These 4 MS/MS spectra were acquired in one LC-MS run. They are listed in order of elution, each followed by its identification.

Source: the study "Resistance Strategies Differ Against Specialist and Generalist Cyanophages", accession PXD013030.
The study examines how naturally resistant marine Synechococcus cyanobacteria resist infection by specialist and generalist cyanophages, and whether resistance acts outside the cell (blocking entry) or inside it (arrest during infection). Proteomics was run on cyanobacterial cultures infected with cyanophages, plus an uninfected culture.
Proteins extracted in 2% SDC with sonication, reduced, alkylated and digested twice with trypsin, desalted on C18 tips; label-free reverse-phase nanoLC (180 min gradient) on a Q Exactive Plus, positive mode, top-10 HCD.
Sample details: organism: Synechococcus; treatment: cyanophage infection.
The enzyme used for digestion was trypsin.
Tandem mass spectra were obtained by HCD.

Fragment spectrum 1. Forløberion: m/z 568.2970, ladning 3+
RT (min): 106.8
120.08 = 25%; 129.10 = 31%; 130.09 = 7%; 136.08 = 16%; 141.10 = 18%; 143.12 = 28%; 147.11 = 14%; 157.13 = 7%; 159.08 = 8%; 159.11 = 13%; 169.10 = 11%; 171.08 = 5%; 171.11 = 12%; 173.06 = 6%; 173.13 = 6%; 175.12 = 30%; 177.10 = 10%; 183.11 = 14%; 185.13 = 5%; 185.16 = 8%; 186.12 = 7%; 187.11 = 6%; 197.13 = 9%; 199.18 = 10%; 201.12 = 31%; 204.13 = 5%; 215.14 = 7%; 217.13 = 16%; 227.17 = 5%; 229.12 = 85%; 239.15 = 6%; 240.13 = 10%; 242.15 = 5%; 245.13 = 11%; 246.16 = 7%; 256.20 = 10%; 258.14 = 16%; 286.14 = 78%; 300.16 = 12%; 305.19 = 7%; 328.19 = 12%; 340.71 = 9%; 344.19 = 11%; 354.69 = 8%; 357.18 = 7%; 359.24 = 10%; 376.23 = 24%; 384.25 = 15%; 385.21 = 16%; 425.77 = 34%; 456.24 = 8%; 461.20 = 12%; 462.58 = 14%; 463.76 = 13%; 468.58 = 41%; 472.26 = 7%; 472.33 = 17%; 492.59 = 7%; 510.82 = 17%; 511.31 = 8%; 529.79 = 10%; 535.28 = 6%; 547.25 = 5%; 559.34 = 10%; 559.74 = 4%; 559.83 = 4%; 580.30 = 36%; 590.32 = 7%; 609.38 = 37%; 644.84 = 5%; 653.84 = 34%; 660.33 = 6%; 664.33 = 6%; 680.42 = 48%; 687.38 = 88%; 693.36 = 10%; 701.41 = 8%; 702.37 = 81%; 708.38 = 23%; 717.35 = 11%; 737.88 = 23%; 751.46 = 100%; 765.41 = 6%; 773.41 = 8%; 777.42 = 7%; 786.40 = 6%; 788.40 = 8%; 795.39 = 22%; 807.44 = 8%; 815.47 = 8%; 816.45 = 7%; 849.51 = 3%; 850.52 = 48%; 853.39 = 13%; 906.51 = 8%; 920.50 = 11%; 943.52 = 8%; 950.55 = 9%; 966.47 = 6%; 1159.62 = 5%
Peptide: LDAPFTDQKPGTSGLR [99%]
Formula: C74H119N21O25
Precursor mass error: +0.3 ppm
Observed mass: 1701.869 Da
Annotation: {"175.12": "y1", "590.32": "y6", "687.38": "y7", "344.19": "y7 2+", "815.47": "y8", "943.52": "y9", "472.26": "y9 2+", "529.79": "y10 2+", "1159.62": "y11", "580.30": "y11 2+", "653.84": "y12 2+", "702.37": "y13 2+", "468.58": "y13 3+", "737.88": "y14 2+", "795.39": "y15 2+", "229.12": "b2", "300.16": "b3", "463.76": "y9-NH3 2+", "644.84": "y12-H2O 2+", "693.36": "y13-H2O 2+", "786.40": "y15-H2O 2+", "201.12": "a2", "240.13": "int(SGL-H2O)", "258.14": "int(SGL)", "461.20": "int(PFTD)", "717.35": "int(PFTDQK)", "120.08": "immonium F"}

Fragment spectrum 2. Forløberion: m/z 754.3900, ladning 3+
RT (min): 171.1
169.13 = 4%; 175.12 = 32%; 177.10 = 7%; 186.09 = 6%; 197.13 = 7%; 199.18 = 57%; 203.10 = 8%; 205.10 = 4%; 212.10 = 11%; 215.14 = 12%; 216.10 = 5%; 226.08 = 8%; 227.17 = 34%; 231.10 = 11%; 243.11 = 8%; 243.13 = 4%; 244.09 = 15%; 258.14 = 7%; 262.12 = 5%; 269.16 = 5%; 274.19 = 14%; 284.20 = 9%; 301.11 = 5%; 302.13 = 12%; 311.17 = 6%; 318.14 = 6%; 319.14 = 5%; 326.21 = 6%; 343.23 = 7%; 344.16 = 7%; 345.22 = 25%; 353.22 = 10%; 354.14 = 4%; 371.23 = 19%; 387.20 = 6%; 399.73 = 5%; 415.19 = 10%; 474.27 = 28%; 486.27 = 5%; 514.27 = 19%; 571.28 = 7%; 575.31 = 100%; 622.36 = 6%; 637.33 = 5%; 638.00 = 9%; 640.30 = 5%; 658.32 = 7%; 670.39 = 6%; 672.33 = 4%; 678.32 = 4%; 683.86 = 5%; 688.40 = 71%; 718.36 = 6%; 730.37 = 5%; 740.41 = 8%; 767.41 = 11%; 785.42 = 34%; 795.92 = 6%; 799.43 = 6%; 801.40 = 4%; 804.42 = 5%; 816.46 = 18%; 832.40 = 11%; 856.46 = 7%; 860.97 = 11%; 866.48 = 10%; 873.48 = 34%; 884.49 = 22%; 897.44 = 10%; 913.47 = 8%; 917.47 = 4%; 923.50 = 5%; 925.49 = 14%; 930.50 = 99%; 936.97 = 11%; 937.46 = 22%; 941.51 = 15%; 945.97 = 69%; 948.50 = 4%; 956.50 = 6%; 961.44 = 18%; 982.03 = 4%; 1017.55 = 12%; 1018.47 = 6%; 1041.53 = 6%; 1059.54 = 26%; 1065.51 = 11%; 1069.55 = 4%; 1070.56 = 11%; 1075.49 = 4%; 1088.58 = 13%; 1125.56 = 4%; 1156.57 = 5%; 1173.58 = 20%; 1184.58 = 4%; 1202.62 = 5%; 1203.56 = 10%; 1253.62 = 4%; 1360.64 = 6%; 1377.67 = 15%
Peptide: LIGSPPGYVGFNEGGQLTEAVR [99%]
Formula: C101H157N27O32
Precursor mass error: -0.3 ppm
Observed mass: 2260.148 Da
Annotation: {"175.12": "y1", "274.19": "y2", "345.22": "y3", "474.27": "y4", "575.31": "y5", "688.40": "y6", "816.46": "y7", "873.48": "y8", "930.50": "y9", "1059.54": "y10", "1173.58": "y11", "1377.67": "y13", "897.44": "y17 2+", "945.97": "y18 2+", "227.17": "b2", "284.20": "b3", "371.23": "b4", "785.42": "b8", "884.49": "b9", "941.51": "b10", "1088.58": "b11", "1202.62": "b12", "670.39": "y6-H2O", "799.43": "y7-NH3", "399.73": "y7-H2O 2+", "913.47": "y9-NH3", "1041.53": "y10-H2O", "1156.57": "y11-NH3", "1360.64": "y13-NH3", "936.97": "y18-H2O 2+", "937.46": "y18-NH3 2+", "353.22": "b4-H2O", "767.41": "b8-H2O", "866.48": "b9-H2O", "923.50": "b10-H2O", "1070.56": "b11-H2O", "199.18": "a2", "343.23": "a4", "177.10": "int(GF-CO)", "186.09": "int(GQ)", "197.13": "int(LT-H2O)", "203.10": "int(TE-CO)", "205.10": "int(GF)", "215.14": "int(LT)", "216.10": "int(NE-CO)", "226.08": "int(NE-H2O)", "231.10": "int(TE)", "243.11": "int(GGQ)", "244.09": "int(NE)", "258.14": "int(IGS)", "262.12": "int(FN)", "301.11": "int(NEG)", "302.13": "int(TEA)", "318.14": "int(PGY)", "319.14": "int(GFN)", "415.19": "int(PPGY)", "514.27": "int(PPGYV)", "571.28": "int(PPGYVG)"}

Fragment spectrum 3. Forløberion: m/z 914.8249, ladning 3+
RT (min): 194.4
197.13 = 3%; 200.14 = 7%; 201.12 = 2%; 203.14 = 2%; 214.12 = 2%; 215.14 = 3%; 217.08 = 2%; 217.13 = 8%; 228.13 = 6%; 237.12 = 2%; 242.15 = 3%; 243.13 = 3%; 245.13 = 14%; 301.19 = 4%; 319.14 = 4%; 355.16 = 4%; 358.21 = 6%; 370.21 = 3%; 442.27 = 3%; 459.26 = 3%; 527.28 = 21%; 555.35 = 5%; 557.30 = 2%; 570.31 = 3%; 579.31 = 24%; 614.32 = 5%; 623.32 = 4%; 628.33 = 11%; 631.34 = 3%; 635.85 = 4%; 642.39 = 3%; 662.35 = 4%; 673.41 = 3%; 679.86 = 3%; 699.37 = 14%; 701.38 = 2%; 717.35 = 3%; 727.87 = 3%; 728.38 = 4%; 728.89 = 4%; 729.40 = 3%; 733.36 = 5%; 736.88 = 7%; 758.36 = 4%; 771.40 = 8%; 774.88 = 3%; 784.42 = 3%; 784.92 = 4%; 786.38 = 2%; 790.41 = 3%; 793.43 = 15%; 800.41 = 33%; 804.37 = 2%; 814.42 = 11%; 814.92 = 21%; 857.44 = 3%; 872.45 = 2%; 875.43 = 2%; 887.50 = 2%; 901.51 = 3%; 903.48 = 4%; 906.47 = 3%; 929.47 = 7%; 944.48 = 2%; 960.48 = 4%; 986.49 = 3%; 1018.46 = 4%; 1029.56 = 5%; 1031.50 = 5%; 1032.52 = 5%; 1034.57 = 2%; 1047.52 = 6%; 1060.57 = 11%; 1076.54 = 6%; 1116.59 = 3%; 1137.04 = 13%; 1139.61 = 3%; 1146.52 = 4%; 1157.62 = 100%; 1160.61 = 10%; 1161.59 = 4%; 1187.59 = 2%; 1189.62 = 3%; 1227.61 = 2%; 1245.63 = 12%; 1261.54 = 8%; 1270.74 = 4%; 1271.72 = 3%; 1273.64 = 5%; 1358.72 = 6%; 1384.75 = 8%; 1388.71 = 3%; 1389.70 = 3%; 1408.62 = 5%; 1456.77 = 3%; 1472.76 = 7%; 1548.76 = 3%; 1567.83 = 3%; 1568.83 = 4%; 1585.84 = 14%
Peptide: AKIELSSATQSEINLPFITATPEGPK [99%]
Formula: C122H200N30O41
Precursor mass error: +1.5 ppm
Observed mass: 2741.453 Da
Annotation: {"301.19": "y3", "527.28": "y5", "628.33": "y6", "699.37": "y7", "800.41": "y8", "1060.57": "y10", "1157.62": "y11", "579.31": "y11 2+", "635.85": "y12 2+", "1384.75": "y13", "200.14": "b2", "442.27": "b4", "555.35": "b5", "1029.56": "b10", "1116.59": "b11", "1245.63": "b12", "623.32": "b12 2+", "1358.72": "b13", "679.86": "b13 2+", "1472.76": "b14", "736.88": "b14 2+", "1585.84": "b15", "793.43": "b15 2+", "1139.61": "y11-H2O", "570.31": "y11-H2O 2+", "1227.61": "b12-H2O", "614.32": "b12-H2O 2+", "727.87": "b14-H2O 2+", "1567.83": "b15-H2O", "1568.83": "b15-NH3", "784.42": "b15-H2O 2+", "784.92": "b15-NH3 2+", "197.13": "int(IT-H2O)", "201.12": "int(LS)", "215.14": "int(IT)", "217.08": "int(SE)", "217.13": "int(PF-CO)", "228.13": "int(IN)", "243.13": "int(IE)", "245.13": "int(PF)", "358.21": "int(LPF)", "459.26": "int(PFIT)", "631.34": "int(PFITAT)", "728.38": "b14-H2O 2+ M+1", "728.89": "b14-H2O 2+ M+2"}

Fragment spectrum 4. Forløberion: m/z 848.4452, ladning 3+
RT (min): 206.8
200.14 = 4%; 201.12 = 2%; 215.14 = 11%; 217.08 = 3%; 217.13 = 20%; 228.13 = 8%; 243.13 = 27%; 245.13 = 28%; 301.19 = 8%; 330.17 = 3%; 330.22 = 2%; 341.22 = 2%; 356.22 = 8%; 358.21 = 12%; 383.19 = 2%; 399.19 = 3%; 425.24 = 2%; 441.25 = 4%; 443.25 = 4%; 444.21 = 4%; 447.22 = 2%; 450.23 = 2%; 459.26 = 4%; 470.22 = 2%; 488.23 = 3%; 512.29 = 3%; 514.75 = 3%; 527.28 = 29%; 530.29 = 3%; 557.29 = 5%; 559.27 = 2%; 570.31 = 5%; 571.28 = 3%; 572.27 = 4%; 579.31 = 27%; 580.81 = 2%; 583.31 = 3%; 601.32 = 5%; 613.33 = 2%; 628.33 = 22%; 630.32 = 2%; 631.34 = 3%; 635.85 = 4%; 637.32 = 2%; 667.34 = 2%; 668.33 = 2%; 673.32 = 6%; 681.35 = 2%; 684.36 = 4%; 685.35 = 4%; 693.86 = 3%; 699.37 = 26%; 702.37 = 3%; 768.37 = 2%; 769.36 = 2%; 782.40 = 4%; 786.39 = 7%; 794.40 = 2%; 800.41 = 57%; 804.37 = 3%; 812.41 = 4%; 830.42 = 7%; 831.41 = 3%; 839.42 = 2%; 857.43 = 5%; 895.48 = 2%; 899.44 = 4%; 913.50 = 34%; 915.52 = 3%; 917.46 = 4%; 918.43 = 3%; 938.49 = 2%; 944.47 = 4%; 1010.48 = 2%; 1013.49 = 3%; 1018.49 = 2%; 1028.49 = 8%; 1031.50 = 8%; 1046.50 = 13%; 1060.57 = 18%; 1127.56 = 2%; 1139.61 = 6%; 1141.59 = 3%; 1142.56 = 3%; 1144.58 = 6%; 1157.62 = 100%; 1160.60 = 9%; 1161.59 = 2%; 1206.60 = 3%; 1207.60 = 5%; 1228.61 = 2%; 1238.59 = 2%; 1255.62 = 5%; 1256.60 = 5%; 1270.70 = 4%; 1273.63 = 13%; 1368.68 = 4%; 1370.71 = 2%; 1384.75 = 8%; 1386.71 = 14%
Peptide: IELSSATQSEINLPFITATPEGPK [99%]
Formula: C113H183N27O39
Precursor mass error: -1.1 ppm
Observed mass: 2542.314 Da
Annotation: {"301.19": "y3", "527.28": "y5", "628.33": "y6", "699.37": "y7", "800.41": "y8", "913.50": "y9", "1060.57": "y10", "1157.62": "y11", "579.31": "y11 2+", "1270.70": "y12", "635.85": "y12 2+", "1384.75": "y13", "243.13": "b2", "356.22": "b3", "443.25": "b4", "601.32": "b6", "702.37": "b7", "830.42": "b8", "917.46": "b9", "1046.50": "b10", "1273.63": "b12", "1386.71": "b13", "681.35": "y7-H2O", "782.40": "y8-H2O", "895.48": "y9-H2O", "1139.61": "y11-H2O", "570.31": "y11-H2O 2+", "1206.60": "y23-H2O 2+", "425.24": "b4-H2O", "583.31": "b6-H2O", "684.36": "b7-H2O", "812.41": "b8-H2O", "899.44": "b9-H2O", "1028.49": "b10-H2O", "1142.56": "b11-NH3", "1255.62": "b12-H2O", "1256.60": "b12-NH3", "215.14": "a2", "200.14": "int(IN-CO)", "201.12": "int(LS)", "217.08": "int(SE)", "217.13": "int(PF-CO)", "228.13": "int(IN)", "245.13": "int(PF)", "330.17": "int(ELS)", "341.22": "int(INL)", "358.21": "int(LPF)", "399.19": "int(ATPE)", "444.21": "int(SEIN)", "459.26": "int(PFIT)", "530.29": "int(PFITA)", "631.34": "int(PFITAT)"}